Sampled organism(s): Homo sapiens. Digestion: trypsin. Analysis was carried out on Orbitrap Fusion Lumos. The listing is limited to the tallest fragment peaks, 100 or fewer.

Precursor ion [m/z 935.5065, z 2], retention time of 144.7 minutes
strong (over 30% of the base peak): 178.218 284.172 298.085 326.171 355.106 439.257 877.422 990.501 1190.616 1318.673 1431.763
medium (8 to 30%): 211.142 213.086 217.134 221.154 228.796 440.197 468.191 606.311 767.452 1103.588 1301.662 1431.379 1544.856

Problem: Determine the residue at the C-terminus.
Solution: R, arginine.

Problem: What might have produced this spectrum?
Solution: DPILLQSLLNEMNTLR 0.99

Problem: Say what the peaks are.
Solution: y7 (877.42) | y8 (990.50) | y9 (1103.59) | y10 (1190.62) | y11 (1318.67) | y12 (1431.76) | y13 (1544.86) | b2 (213.09) | b3 (326.17) | b4 (439.26) | y11-NH3 (1301.66) | internal PI (211.14)

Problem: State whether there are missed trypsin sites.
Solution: No.